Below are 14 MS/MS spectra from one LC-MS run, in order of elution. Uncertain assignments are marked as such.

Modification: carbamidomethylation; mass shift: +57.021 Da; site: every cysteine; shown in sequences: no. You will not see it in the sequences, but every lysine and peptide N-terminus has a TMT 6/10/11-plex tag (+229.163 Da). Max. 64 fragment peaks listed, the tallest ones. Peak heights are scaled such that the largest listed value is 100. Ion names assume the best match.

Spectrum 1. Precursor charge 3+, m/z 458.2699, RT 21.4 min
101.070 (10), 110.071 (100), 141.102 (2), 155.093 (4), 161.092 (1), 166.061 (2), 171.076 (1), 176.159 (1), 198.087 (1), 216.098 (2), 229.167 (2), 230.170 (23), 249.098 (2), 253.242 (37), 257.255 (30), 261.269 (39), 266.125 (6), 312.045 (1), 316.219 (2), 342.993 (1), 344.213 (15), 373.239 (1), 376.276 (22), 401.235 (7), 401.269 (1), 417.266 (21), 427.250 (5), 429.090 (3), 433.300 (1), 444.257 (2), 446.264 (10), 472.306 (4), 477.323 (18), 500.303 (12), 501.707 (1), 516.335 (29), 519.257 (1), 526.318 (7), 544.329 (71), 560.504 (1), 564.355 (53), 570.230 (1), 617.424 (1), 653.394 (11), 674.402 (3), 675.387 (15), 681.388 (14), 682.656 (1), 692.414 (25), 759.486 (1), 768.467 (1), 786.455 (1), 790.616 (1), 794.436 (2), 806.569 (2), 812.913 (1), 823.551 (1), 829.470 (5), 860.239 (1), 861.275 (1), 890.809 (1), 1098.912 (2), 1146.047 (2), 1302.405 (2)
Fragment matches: 101.070 immonium Q, 110.071 immonium H, 198.087 int(QS-H2O), 216.098 int(QS), 230.170 cleaved tag, 266.125 int(HQ), 316.219 a1, 344.213 b1, 376.276 y1, 417.266 a2, 427.250 b2-H2O, 477.323 y2, 516.335 a3, 526.318 b3-H2O, 544.329 b3, 564.355 y3, 653.394 a4, 674.402 y4-H2O, 675.387 y4-NH3, 681.388 b4, 692.414 y4, 829.470 y5
Possible sequences:
#1 NTVHQSTK: 99%

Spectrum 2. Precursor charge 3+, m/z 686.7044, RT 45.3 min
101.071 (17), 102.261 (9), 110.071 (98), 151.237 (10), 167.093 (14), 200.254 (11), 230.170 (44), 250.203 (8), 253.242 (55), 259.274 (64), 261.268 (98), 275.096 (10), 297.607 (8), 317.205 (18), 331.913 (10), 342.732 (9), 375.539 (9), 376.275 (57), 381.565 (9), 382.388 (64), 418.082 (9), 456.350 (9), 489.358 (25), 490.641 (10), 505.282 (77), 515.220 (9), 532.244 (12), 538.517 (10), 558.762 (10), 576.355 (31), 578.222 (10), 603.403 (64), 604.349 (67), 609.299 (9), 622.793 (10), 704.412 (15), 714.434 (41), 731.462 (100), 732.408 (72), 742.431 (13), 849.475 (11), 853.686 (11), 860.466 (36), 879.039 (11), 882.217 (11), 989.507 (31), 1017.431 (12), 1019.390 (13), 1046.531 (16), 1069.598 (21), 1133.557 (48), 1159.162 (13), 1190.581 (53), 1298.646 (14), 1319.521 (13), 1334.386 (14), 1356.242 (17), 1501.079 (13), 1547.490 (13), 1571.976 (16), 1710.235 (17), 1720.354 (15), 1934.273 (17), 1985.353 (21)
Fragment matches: 101.071 immonium Q, 110.071 immonium H, 230.170 cleaved tag, 317.205 b1, 376.275 y1, 489.358 y2, 505.282 b3, 576.355 a4, 603.403 y3, 604.349 b4, 704.412 a5, 714.434 y4-NH3, 731.462 y4, 732.408 b5, 860.466 b6, 989.507 b7, 1046.531 b8, 1069.598 y8, 1133.557 b9, 1190.581 b10
Possible sequences:
#1 SSTVQQEGSGHQNIK: 99%

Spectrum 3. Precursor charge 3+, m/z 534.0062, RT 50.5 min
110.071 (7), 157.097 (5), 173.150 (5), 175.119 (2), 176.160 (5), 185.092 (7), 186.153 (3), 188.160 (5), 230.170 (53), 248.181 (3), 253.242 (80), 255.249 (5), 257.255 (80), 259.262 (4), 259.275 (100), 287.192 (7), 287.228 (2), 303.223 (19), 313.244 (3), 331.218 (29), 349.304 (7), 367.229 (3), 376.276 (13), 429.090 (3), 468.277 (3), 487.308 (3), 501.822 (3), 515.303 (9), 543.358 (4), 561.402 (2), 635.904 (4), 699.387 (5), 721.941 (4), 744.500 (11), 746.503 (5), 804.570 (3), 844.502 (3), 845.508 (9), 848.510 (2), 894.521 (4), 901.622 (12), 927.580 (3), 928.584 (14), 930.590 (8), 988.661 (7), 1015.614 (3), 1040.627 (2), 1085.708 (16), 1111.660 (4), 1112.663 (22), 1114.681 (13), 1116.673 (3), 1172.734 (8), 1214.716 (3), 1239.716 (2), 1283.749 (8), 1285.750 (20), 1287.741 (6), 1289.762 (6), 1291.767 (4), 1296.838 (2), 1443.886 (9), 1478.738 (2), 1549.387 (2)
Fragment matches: 230.170 cleaved tag, 303.223 a1, 331.218 b1, 376.276 y1, 487.308 a3, 515.303 b3, 543.358 y6^2, 699.387 b5, 804.570 y3, 901.622 y4, 988.661 y5, 1085.708 y6, 1172.734 y7
Possible sequences:
#1 TPSPSPAKK: 99%

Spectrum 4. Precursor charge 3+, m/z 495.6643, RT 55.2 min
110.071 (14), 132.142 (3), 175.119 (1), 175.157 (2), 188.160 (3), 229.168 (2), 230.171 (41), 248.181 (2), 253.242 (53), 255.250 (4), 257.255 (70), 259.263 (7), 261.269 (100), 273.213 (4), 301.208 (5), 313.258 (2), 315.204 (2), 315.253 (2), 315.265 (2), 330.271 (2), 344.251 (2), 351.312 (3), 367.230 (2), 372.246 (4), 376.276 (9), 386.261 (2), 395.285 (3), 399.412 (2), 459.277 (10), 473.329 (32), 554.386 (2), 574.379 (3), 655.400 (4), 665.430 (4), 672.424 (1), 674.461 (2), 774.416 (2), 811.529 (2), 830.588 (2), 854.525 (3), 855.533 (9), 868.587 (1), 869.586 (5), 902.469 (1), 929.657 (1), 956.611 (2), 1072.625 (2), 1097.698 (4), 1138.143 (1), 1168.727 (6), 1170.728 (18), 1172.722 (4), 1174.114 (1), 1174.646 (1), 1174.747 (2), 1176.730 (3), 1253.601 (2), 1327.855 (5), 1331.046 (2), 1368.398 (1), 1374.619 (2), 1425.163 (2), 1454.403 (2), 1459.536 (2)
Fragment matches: 230.171 cleaved tag, 273.213 a1, 301.208 b1, 344.251 a2, 372.246 b2, 376.276 y1, 459.277 b3, 473.329 y2, 655.400 b5, 830.588 y3, 929.657 y4
Possible sequences:
#1 AASPVKPK: 90%

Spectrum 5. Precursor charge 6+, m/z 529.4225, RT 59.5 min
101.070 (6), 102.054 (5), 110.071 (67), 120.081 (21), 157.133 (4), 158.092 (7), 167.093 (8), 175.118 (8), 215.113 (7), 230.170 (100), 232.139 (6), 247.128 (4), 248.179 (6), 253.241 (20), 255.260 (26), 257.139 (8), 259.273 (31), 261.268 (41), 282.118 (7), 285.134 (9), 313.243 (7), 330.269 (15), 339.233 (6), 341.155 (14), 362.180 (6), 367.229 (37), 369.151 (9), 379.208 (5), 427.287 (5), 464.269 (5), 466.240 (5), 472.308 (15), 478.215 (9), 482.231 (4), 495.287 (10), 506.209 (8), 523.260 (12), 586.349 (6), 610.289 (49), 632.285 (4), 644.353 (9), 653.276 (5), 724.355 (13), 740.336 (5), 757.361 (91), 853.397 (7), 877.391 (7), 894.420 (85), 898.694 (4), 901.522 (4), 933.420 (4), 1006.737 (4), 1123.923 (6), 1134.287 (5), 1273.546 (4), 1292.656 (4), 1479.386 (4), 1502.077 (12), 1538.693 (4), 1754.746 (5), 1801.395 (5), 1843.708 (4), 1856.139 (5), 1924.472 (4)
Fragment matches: 101.070 immonium Q, 102.054 immonium E, 110.071 immonium H, 120.081 immonium F, 158.092 y1-NH3, 175.118 y1, 215.113 y2-NH3, 230.170 cleaved tag, 232.139 y2, 257.139 int(HF-CO), 282.118 int(SGH), 285.134 int(HF), 339.233 a1, 362.180 y3-NH3, 367.229 b1, 369.151 int(SSGH), 379.208 y3, 466.240 y4, 472.308 int(NK), 495.287 b2, 523.260 y5, 586.349 int(NKN), 610.289 y6, 644.353 int(GDNK), 724.355 b4, 740.336 y7-NH3, 757.361 y7, 853.397 b5, 877.391 y8-NH3, 894.420 y8
Possible sequences:
#1 HQDNEDGDNKNALSSGHHFSGSFGR: 99%

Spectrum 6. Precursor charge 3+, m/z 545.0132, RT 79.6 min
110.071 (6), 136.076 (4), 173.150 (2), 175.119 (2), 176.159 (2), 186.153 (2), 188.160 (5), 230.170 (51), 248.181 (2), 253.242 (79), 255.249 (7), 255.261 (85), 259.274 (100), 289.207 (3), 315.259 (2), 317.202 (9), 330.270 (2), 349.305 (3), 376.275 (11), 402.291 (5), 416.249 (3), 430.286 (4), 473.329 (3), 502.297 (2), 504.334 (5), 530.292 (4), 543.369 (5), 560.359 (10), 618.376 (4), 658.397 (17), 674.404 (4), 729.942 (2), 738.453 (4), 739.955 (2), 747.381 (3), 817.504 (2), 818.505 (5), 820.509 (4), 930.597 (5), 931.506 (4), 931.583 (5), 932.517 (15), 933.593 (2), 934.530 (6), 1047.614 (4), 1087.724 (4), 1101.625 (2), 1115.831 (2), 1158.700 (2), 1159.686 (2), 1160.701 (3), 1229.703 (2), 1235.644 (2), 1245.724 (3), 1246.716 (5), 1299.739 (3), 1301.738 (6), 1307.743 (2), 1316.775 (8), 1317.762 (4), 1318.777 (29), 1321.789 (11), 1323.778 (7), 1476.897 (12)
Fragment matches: 230.170 cleaved tag, 289.207 a1, 317.202 b1, 376.275 y1, 402.291 a2, 430.286 b2, 504.334 y2, 543.369 b3, 618.376 y3, 658.397 b4
Possible sequences:
#1 SILDKNQK: 90%

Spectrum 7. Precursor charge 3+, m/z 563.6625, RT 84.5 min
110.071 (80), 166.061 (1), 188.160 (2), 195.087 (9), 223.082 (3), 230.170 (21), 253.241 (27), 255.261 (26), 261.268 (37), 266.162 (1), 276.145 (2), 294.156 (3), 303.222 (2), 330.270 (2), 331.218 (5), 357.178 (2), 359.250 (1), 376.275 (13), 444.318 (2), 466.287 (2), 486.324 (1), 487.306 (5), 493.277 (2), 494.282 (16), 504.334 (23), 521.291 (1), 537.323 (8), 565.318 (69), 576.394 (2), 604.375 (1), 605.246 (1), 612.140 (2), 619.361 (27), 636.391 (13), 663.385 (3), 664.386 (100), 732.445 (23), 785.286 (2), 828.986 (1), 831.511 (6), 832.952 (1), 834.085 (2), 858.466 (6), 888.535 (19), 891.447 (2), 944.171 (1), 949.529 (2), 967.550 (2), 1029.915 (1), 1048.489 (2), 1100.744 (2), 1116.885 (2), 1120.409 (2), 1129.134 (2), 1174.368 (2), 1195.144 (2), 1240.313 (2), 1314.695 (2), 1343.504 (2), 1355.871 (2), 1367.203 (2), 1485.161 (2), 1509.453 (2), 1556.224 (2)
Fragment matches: 110.071 immonium H, 195.087 int(HG), 230.170 cleaved tag, 294.156 int(VHG), 303.222 a1, 331.218 b1, 357.178 int(IDQ), 359.250 y1-NH3, 376.275 y1, 466.287 a2, 486.324 y2-H2O, 487.306 y2-NH3, 494.282 b2, 504.334 y2, 537.323 a3, 565.318 b3, 619.361 y3, 636.391 a4, 664.386 b4, 732.445 y4, 831.511 y5, 858.466 b6, 888.535 y6
Possible sequences:
#1 TYAVHGVIDQK: 99%

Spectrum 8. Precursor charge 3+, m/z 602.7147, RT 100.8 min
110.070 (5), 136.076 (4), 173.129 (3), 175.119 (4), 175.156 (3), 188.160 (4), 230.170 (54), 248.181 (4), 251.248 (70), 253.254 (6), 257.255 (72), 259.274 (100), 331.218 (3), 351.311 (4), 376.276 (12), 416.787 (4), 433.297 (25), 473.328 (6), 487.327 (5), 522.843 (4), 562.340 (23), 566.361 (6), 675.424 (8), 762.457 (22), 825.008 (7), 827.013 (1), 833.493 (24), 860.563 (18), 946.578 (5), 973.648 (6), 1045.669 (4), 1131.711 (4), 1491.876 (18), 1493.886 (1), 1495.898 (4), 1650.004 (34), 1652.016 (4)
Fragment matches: 230.170 cleaved tag, 331.218 b1, 376.276 y1, 433.297 y2, 487.327 b5^2, 522.843 b6^2, 562.340 y3, 566.361 b7^2, 675.424 y4, 762.457 y5, 833.493 y6, 860.563 b4, 946.578 y7, 973.648 b5, 1131.711 b7
Possible sequences:
#1 TKATIASLEGK: 99%

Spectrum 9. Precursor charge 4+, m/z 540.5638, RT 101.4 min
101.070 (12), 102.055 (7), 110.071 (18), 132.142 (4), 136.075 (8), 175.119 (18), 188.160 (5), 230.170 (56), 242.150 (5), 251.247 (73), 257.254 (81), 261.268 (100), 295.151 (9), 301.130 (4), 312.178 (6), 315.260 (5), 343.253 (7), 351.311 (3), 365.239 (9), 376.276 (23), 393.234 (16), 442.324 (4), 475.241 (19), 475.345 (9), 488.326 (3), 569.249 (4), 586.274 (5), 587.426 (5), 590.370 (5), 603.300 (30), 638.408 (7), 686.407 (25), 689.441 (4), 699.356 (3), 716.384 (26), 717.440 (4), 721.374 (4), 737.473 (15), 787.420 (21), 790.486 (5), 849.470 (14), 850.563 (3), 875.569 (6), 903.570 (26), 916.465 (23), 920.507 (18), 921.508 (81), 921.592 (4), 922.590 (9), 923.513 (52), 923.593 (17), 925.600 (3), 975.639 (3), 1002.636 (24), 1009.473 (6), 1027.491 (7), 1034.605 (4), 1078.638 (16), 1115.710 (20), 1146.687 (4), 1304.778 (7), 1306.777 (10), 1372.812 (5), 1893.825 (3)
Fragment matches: 101.070 immonium Q, 102.055 immonium E, 110.071 immonium H, 136.075 immonium Y, 175.119 y1, 230.170 cleaved tag, 295.151 y2-NH3, 312.178 y2, 475.241 y3, 586.274 y4-NH3, 587.426 b1, 603.300 y4, 699.356 y5-NH3, 716.384 y5, 787.420 y6, 875.569 a5, 903.570 b5, 916.465 y7, 1002.636 b6, 1027.491 y8-NH3, 1115.710 b7, 1372.812 b9
Possible sequences:
#1 KTGGTVLQEALQYHR: 99%

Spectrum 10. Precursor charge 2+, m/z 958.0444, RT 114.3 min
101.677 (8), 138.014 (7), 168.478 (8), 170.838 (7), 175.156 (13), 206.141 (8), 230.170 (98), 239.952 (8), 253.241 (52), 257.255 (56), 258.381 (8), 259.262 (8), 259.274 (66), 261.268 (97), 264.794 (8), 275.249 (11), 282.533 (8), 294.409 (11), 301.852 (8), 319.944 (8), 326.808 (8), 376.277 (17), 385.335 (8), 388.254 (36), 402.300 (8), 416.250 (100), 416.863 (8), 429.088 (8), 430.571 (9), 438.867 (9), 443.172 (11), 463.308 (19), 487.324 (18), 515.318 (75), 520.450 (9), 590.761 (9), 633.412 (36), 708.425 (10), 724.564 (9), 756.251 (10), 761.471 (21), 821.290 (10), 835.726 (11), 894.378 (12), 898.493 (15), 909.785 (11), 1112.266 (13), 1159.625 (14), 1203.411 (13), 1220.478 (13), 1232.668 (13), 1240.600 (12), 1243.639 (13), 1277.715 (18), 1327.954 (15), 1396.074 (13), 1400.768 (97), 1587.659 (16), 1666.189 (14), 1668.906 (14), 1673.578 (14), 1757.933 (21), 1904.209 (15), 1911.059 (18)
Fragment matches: 230.170 cleaved tag, 376.277 y1, 388.254 a1, 416.250 b1, 463.308 y2, 487.324 a2, 515.318 b2, 633.412 y4, 761.471 y5, 898.493 b7, 1232.668 y10, 1400.768 y12
Possible sequences:
#1 WVPAGSAQQQGLSK: 99%

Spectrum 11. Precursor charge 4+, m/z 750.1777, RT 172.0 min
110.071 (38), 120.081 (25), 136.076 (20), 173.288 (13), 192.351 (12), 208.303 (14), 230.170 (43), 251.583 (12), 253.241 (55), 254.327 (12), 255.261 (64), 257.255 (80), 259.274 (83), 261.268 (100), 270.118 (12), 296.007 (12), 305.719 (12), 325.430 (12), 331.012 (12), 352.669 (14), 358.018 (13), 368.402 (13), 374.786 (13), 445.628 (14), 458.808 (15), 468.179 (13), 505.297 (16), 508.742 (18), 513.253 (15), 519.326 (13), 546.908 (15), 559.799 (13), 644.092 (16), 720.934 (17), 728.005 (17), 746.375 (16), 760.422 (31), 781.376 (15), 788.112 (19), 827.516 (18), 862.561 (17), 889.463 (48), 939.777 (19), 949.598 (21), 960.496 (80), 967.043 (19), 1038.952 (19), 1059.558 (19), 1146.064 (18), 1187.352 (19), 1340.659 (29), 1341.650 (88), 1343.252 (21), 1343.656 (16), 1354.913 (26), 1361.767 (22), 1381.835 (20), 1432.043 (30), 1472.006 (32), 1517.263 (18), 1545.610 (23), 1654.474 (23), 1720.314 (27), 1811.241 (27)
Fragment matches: 120.081 immonium F, 230.170 cleaved tag, 505.297 b3, 760.422 b6, 862.561 y3, 889.463 b7, 949.598 y4, 960.496 b8, 1059.558 b9
Possible sequences:
#1 GFAPSAEAVAATSAGGFTILSEKK: 90%

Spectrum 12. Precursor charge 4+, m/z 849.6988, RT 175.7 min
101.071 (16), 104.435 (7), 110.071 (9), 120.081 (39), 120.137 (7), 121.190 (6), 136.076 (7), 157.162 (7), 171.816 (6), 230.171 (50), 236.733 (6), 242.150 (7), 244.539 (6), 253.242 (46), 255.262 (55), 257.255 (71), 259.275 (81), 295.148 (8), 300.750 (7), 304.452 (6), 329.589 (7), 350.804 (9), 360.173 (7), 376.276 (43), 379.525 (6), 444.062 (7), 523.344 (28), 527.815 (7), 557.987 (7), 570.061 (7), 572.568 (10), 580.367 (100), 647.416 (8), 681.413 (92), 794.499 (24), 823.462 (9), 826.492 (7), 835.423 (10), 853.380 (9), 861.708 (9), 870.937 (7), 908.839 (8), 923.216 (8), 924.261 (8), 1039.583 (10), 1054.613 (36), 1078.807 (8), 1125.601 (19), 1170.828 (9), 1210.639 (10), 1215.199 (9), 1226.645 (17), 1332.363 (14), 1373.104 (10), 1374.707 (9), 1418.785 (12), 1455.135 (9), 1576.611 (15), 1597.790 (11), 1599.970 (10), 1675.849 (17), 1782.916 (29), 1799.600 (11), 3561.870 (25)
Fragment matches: 101.071 immonium Q, 110.071 immonium H, 120.081 immonium F, 230.171 cleaved tag, 376.276 y1, 523.344 y2, 527.815 b5^2, 580.367 y3, 681.413 y4, 794.499 y5, 1054.613 b5, 1125.601 y8, 1226.645 y9
Possible sequences:
#1 GSWKHPEGDDTLLQFTSDELTGFK: 90%

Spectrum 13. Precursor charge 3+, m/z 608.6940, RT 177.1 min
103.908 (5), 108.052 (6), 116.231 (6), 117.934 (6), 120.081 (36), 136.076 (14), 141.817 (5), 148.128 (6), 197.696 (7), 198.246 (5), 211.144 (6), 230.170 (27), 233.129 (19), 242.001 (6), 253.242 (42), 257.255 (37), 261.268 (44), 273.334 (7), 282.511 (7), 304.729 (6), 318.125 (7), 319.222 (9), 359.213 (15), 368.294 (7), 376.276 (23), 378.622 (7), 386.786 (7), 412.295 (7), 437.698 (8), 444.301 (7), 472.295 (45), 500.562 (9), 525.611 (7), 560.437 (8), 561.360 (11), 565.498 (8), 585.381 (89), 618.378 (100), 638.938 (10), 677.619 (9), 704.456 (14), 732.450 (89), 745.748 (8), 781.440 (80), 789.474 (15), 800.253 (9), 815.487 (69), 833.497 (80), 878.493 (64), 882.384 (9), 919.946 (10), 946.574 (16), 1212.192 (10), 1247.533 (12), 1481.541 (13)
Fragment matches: 120.081 immonium F, 136.076 immonium Y, 211.144 int(LP), 230.170 cleaved tag, 359.213 b1, 376.276 y1, 444.301 a2, 472.295 b2, 561.360 y3, 585.381 b3, 618.378 y4, 704.456 a4, 732.450 b4, 781.440 y5, 815.487 b5-H2O, 833.497 b5, 878.493 y6, 946.574 b6
Possible sequences:
#1 ELLFTLPYGGQK: 99%

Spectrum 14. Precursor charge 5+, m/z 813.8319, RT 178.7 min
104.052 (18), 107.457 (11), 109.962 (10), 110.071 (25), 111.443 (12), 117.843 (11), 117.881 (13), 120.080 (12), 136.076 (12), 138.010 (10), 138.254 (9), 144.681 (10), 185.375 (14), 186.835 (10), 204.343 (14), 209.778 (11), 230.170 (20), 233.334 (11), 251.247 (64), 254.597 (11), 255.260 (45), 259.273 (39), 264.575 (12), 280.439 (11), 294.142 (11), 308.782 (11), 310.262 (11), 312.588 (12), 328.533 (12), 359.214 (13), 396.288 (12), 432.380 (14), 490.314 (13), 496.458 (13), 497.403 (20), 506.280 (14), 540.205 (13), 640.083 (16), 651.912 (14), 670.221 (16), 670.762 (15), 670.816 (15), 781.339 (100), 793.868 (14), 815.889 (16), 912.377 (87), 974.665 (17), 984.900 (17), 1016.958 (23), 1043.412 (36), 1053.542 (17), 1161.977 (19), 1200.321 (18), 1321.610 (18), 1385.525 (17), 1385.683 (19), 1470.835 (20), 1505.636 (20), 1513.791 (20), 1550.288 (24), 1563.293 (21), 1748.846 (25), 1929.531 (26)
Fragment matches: 104.052 immonium M, 120.080 immonium F, 230.170 cleaved tag, 359.214 b1, 506.280 b2, 781.339 b4, 912.377 b5, 1043.412 b6
Possible sequences:
#1 EFCDMMENAFNIPNLDKKPLQEVVRPSR: 60%

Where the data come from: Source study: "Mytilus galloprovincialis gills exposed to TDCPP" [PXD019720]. This one is from Mytilus galloprovincialis. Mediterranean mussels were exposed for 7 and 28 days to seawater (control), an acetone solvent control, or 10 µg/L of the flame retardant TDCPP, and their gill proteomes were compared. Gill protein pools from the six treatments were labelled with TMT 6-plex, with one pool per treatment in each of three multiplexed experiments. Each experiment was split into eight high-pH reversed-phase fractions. Experimental condition: run type: fraction series; material: gills; mixed conditions: control, solvent control (acetone) and TDCPP 10 µg/L at 7 and 28 days; extract: high pH reversed-phase peptide fraction; fraction: fraction 7. Enzyme used for proteolysis: trypsin. Instrument: LTQ Orbitrap Elite.